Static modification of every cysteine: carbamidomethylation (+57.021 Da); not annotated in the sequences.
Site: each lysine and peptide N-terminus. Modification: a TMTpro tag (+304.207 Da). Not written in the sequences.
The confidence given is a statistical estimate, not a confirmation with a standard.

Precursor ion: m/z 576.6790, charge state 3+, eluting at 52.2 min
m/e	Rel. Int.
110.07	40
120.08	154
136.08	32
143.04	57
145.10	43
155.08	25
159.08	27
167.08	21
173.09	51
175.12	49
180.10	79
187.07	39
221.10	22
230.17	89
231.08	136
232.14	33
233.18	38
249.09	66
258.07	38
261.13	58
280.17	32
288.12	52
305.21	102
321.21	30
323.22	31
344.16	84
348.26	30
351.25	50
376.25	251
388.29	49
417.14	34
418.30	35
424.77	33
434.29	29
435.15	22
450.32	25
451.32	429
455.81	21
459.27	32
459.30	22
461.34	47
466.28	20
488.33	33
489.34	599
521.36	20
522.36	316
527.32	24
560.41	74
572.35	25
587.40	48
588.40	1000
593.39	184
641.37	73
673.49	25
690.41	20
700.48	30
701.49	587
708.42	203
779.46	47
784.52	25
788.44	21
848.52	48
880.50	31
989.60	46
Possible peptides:
* ALVLM(+15.99)TADAAK 99%
Modifications: oxidation on M5 | Calculated mass: 1727.0148 Da | Explained intensity: 76% | Bonds covered: 10 of 10 | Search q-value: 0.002 | Source protein: Acetyl-CoA acetyltransferase, mitochondrial (ACAT1, P24752) | Position in protein: 292-302 | Measured neutral mass: 1727.015 Da
Peak labels: int TA-CO = 145.10, int TA-H2O = 155.08, int AD-CO = 159.08, int TA = 173.09, int AD = 187.07, int M(+15.99)T-CO = 221.10, int M(+15.99)T-H2O = 231.08, int M(+15.99)T = 249.09, int LM(+15.99) = 261.13, int TAD = 288.12, tag ion = 305.21, a1 = 348.26, b1 = 376.25, int M(+15.99)TAD = 435.15, y1 = 451.32, a2 = 461.34, b2 = 489.34, y2 = 522.36, a3 = 560.41, b3 = 588.40, y3 = 593.39, a4 = 673.49, y4-H2O = 690.41, b4 = 701.49, y4 = 708.42, y5 = 779.46, b5-CH4SO = 784.52, b5 = 848.52, y6 = 880.50

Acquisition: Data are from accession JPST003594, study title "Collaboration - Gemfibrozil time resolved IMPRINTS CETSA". The sample comes from Homo sapiens. Conditions of this sample: strain: PC3; fraction: 18. The digesting enzyme was trypsin. The instrument was Q Exactive, and the fragmentation method was HCD.